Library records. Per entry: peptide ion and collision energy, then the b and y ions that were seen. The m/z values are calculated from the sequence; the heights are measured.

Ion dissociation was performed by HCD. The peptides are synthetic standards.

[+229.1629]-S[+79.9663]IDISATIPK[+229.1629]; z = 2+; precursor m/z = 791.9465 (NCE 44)
376.276 <21> y1;
397.169 <9> b1;
473.328 <100> y2;
586.413 <4> y3;
625.280 <6> b3;
687.460 <2> y4;
738.364 <1> b4;
845.529 <1> y6;
958.613 <1> y7

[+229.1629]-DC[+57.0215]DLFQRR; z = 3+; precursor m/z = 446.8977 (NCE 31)
175.119 <15> y1;
303.677 <4> y4(2+);
345.197 <8> b1;
360.219 <100> y5(2+);
459.279 <2> y3;
497.748 <17> y7(2+);
505.228 <6> b2;
582.787 <8> b7(2+);
606.347 <2> y4;
620.255 <75> b3;
733.339 <11> b4;
880.407 <2> b5

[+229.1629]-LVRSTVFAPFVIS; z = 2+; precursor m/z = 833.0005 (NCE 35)
219.134 <5> y2;
343.254 <2> b1;
443.290 <3> b6(2+);
516.824 <9> b7(2+);
552.342 <39> b8(2+);
562.324 <2> y5;
600.869 <53> b9(2+);
674.403 <100> b10(2+);
723.937 <42> b11(2+);
780.479 <6> b12(2+);
885.572 <3> b6;
1032.640 <5> b7;
1103.677 <17> b8;
1347.799 <8> b10;
1446.867 <3> b11

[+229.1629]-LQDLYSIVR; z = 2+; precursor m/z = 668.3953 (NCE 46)
175.119 <67> y1;
274.187 <9> y2;
343.254 <23> b1;
387.271 <4> y3;
471.313 <15> b2;
474.303 <6> y4;
497.272 <1> y8(2+);
586.340 <100> b3;
637.367 <5> y5;
699.424 <45> b4;
750.451 <35> y6;
862.487 <19> b5;
865.478 <4> y7;
949.519 <14> b6;
993.536 <5> y8

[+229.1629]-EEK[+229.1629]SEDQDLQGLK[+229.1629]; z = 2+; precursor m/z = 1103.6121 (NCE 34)
359.213 <15> b1;
376.276 <91> y1;
488.255 <17> b2;
489.360 <16> y2;
546.381 <75> y3;
588.811 <9> b6(2+);
674.440 <31> y4;
710.354 <34> b8(2+);
766.896 <6> b9(2+);
787.524 <100> y5;
830.925 <18> b10(2+);
845.513 <24> b3;
859.436 <31> b11(2+);
859.988 <32> y11(2+);
902.551 <10> y6;
915.978 <12> b12(2+);
924.509 <32> y12(2+);
932.545 <10> b4;
1030.609 <63> y7;
1061.588 <16> b5;
1145.636 <12> y8;
1176.615 <74> b6;
1274.679 <4> y9;
1304.673 <7> b7;
1361.711 <9> y10;
1419.700 <41> b8;
1532.784 <6> b9;
1660.843 <6> b10;
1717.865 <4> b11;
1830.948 <6> b12

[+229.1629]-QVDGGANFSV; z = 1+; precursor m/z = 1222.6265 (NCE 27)
358.229 <28> b1;
457.297 <29> b2;
572.324 <100> b3;
629.346 <9> b4;
686.367 <17> b5;
757.404 <35> b6;
865.405 <4> y9;
871.447 <40> b7;
1018.516 <45> b8;
1105.548 <26> b9